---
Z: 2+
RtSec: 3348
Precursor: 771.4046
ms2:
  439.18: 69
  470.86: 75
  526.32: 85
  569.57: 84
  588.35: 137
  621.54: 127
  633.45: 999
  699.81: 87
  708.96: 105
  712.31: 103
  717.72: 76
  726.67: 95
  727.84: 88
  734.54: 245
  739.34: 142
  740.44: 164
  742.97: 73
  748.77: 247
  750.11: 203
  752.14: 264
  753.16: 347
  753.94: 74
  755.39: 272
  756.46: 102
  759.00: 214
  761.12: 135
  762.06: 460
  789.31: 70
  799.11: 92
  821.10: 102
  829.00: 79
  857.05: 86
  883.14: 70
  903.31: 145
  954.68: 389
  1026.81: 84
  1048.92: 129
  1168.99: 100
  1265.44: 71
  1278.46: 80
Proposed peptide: EFPDVGYIYVLAR - 90%
Modified residues: none
Calculated monoisotopic mass: 1540.7926 Da
Precursor error: +1.3 ppm
Share of listed intensity explained: 36%
Protein match: Fatty acyl-CoA reductase (Tb08.30K1.500, Q57TU9)
Assignments: 621.54 [y(5)+] | 734.54 [y(6)+] | 954.68 [y(8)+] | 633.45 [y(11)++] | 588.35 [b(5)+] | 762.06 [p-H2O++]

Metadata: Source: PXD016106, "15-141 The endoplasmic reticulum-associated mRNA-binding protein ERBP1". The biological material was derived from Trypanosoma brucei. Digested with trypsin. The spectra come from LTQ Orbitrap, and fragmentation was by CID. Low-resolution MS/MS; allow 0.5 m/z on fragment masses.